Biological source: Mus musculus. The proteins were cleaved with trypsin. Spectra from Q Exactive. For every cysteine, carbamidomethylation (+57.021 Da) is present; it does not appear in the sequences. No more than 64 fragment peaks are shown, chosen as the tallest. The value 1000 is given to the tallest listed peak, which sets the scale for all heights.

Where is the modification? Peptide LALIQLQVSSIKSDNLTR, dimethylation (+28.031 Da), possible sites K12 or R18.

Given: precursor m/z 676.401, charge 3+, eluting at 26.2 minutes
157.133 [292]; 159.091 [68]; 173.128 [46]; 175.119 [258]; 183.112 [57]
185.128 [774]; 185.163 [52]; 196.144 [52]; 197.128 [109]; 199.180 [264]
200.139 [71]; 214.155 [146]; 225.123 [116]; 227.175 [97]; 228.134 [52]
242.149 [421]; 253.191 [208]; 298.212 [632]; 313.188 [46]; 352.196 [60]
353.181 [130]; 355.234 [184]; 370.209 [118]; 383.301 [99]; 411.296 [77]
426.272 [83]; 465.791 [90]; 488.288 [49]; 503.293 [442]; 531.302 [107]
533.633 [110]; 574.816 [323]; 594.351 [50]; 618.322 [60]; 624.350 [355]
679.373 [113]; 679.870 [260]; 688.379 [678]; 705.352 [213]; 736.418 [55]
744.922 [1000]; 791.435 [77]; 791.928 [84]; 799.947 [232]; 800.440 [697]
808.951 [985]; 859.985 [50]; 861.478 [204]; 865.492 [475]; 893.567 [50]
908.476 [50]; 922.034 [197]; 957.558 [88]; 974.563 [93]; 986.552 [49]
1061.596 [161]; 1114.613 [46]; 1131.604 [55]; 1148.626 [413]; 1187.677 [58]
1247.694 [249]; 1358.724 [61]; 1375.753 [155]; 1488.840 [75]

There is a fit between y1 at 175.119, y4 at 503.293 and y6 at 705.352 and K12, and none between y1 at 175.119, y4 at 503.293 and y6 at 705.352 and R18. K12 bears the modification, and the peptide is LALIQLQVSSIK[+28.0313]SDNLTR.

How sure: fairly high, 90%
Peak labels:
ion	m/z
a2	157.133
y1	175.119
b2	185.128
internal LI-CO	199.180
internal QV-CO	200.139
internal IQ-CO	214.155
internal LI	227.175
internal QV	228.134
internal IQ	242.149
b3	298.212
y6++	353.181
internal LIQ	355.234
internal QLQ	370.209
a4	383.301
b4	411.296
internal ALIQ	426.272
y4	503.293
y9++	531.302
y10++	574.816
y5	618.322
y11++	624.350
y12-H2O++	679.373
y12-NH3++	679.870
y12++	688.379
y6	705.352
y13++	744.922
y14-H2O++	799.947
y14-NH3++	800.440
y14++	808.951
y7	861.478
y15++	865.492
y16++	922.034
y17++	957.558
y8	974.563
y9	1061.596
y10-NH3	1131.604
y10	1148.626
y11	1247.694
y12-NH3	1358.724
y12	1375.753
y13	1488.840